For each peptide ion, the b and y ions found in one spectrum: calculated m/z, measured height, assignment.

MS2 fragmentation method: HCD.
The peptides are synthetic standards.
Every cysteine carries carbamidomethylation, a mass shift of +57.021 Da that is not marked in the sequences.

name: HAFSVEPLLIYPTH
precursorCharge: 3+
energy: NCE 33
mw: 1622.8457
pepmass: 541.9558
mass_to_charge: [156.077, 209.103, 257.124, 336.161, 354.177, 356.172, 384.687, 443.204, 477.276, 517.241, 630.325, 671.315, 743.409, 768.367, 856.493, 881.452, 953.545, 994.536]
h: [100, 14, 17, 10, 63, 6, 10, 7, 4, 38, 16, 63, 16, 3, 6, 16, 3, 5]
annotation: ["y1", "b2", "y2", "b6^2+", "y3", "b3", "b7^2+", "b4", "y8^2+", "y4", "y5", "b6", "y6", "b7", "y7", "b8", "y8", "b9"]

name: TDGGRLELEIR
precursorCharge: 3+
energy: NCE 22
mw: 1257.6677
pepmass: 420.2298
mass_to_charge: [217.082, 288.203, 417.246, 493.293, 521.804, 530.330, 579.317]
h: [12, 6, 3, 4, 100, 3, 55]
annotation: ["b2", "y2", "y3", "y8^2+", "y9^2+", "y4", "y10^2+"]

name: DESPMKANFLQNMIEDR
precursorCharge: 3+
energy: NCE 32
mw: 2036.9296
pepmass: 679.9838
mass_to_charge: [175.119, 245.077, 290.146, 332.109, 419.188, 429.162, 437.192, 453.211, 509.753, 510.726, 532.273, 560.202, 567.268, 631.298, 663.313, 688.319, 739.875, 753.839, 759.334, 777.356, 805.395, 853.921, 873.377, 897.437, 905.415, 1018.499, 1020.445, 1133.530, 1165.567, 1261.588, 1279.610, 1350.647, 1375.631, 1478.742]
h: [31, 76, 25, 19, 39, 1, 3, 1, 1, 9, 73, 3, 3, 2, 39, 7, 12, 6, 10, 100, 4, 30, 31, 23, 79, 16, 37, 10, 4, 1, 7, 8, 1, 1]
annotation: ["y1", "b2", "y2", "b3", "y3", "b4", "b8^2+", "y7^2+", "y8^2+", "b9^2+", "y4", "b5", "b10^2+", "b11^2+", "y5", "b12^2+", "y12^2+", "b13^2+", "b7", "y6", "y13^2+", "y14^2+", "b8", "y15^2+", "y7", "y8", "b9", "b10", "y9", "b11", "y10", "y11", "b12", "y12"]

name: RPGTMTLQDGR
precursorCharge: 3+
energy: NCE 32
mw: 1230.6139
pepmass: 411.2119
mass_to_charge: [175.119, 232.140, 238.117, 254.161, 272.139, 294.659, 311.183, 322.663, 347.167, 412.230, 475.226, 543.271, 588.310, 644.318, 689.358, 757.403]
h: [11, 95, 2, 8, 2, 3, 5, 7, 48, 43, 100, 43, 37, 57, 21, 7]
annotation: ["y1", "y2", "y4^2+", "b2", "b5^2+", "y5^2+", "b3", "b6^2+", "y3", "b4", "y4", "b5", "y5", "b6", "y6", "b7"]

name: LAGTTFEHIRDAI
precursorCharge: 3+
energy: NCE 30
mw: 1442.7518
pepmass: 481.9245
mass_to_charge: [132.102, 185.128, 203.139, 242.150, 318.166, 362.709, 427.230, 474.267, 500.764, 551.288, 587.351, 601.812, 621.317, 630.323, 656.836, 665.841, 724.410, 853.453, 857.415, 1000.521, 1101.569]
h: [15, 35, 1, 2, 1, 7, 4, 24, 13, 31, 21, 14, 21, 100, 20, 91, 37, 27, 2, 18, 7]
annotation: ["y1", "b2", "y2", "b3", "y3", "y6^2+", "y7^2+", "y4", "y8^2+", "y9^2+", "y5", "y10^2+", "b11^2+", "y11^2+", "b12^2+", "y12^2+", "y6", "y7", "b8", "y8", "y9"]